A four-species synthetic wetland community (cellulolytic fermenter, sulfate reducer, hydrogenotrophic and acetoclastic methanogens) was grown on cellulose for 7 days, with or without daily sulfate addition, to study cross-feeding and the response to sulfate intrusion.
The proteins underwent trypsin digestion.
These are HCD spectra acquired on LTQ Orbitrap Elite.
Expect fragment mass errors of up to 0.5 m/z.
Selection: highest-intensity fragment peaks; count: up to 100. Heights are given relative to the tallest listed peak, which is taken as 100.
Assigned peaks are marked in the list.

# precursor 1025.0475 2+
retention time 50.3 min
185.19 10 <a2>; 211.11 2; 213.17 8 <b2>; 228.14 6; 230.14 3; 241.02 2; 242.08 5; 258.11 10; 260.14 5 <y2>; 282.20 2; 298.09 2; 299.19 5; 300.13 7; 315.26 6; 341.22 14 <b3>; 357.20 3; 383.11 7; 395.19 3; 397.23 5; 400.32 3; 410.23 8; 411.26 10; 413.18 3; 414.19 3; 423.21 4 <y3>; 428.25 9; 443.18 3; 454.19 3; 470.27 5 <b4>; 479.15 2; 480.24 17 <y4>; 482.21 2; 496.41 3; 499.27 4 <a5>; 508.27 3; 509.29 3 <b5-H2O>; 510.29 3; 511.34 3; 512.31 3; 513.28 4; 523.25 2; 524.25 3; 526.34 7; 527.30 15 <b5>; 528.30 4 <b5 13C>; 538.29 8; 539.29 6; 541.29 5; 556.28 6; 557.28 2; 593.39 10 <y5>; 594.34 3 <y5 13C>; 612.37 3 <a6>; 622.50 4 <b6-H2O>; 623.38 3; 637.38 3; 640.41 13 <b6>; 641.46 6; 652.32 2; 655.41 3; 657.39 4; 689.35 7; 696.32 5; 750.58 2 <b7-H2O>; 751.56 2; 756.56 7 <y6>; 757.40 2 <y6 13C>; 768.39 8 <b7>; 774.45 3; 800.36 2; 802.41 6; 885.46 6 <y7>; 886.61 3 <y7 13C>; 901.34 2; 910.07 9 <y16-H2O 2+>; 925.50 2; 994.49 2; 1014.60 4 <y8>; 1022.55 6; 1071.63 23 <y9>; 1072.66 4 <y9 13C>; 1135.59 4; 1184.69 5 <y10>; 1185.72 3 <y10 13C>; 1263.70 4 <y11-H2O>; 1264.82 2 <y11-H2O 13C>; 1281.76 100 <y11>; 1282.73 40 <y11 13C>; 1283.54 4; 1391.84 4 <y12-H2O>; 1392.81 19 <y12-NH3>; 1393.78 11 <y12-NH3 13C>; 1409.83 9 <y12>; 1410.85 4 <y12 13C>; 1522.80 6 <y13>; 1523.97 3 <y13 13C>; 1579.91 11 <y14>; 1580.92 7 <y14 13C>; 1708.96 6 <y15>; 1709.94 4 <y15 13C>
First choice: IVQEGLQPLGEEYIGYLK
Probability: 99%
Other contenders: none
Elemental formula: C95H149N21O29
Calculated mass: 2048.0830 Da
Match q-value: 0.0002
Protein match: Oligopeptidase F (Ccel_3460, B8I285)
Species: Ruminiclostridium cellulolyticum
Residues whose order the peaks leave open: I1-V2, L17-K18